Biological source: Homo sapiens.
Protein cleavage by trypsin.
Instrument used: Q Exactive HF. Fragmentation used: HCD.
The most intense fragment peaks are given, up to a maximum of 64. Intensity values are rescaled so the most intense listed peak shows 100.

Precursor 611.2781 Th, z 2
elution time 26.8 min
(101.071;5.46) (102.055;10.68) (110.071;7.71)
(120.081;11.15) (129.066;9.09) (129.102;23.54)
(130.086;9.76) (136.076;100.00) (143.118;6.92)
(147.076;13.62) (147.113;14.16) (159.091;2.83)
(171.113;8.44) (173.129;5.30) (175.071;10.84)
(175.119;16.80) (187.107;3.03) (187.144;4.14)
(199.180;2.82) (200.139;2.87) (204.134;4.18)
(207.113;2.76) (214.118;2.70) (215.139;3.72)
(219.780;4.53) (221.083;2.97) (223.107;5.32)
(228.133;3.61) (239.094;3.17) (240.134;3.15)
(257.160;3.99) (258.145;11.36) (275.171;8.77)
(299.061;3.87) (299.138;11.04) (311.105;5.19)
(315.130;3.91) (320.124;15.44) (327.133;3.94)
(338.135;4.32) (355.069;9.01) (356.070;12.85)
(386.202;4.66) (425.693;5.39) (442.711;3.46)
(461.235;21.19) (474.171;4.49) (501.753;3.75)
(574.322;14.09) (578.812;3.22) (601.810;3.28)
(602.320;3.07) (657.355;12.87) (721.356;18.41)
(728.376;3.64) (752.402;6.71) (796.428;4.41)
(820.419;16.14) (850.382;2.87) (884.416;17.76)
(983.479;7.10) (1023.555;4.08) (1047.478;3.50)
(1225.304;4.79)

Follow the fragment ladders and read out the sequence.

The precursor, m/z 611.2781 with charge state 2+, has neutral mass 1220.542 Da.

y ions in order from the C-terminus, measured from water plus a proton (19.018):
y1 147.113: +128.095 = K
y2 275.171: +128.058 = Q
y? 461.235: +186.064 = a gap that may be W, or A + D, or E + G (this step gives no order)
y? 574.322: +113.087 = L/I
y? 721.356: +147.034 = M(+15.99)
y? 884.416: +163.060 = Y
y? 1047.478: +163.062 = Y
Remaining mass between the last y ion and MH+: 174.07 = tentatively S + S

b ladder from the N-terminus, baseline proton = 1.007:
b2 175.071: +174.064 = a gap that may be A + C, or S + S (this step gives no order)
b3 338.135: +163.064 = Y

Sequence with mass gaps: [174.064 Da]YYM[+15.9949]L[186.064 Da]QK. L is written for L/I.

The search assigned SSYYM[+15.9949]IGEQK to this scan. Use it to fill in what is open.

174.064 = SS (calculated 174.064)
186.064 = GE (calculated 186.064)
Its calculated mass is 1220.538 Da, and the precursor gives 1220.542.

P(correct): 99%
Annotation: 147.113 -> y1, 275.171 -> y2, 461.235 -> y4, 574.322 -> y5, 721.356 -> y6, 884.416 -> y7, 442.711 -> y7^2+, 1047.478 -> y8, 175.071 -> b2, 338.135 -> b3, 129.102 -> y1-H2O, 130.086 -> y1-NH3, 257.160 -> y2-H2O, 258.145 -> y2-NH3, 386.202 -> y3-H2O, 657.355 -> y6-CH4SO, 820.419 -> y7-CH4SO, 983.479 -> y8-CH4SO, 320.124 -> b3-H2O, 147.076 -> a2, 143.118 -> internal IG-CO, 171.113 -> internal IG, 299.138 -> internal YY-CO, 311.105 -> internal YM[+15.9949], 315.130 -> internal GEQ, 327.133 -> internal YY, 474.171 -> internal YYM[+15.9949], 101.071 -> Q immonium, 102.055 -> E immonium, 136.076 -> Y immonium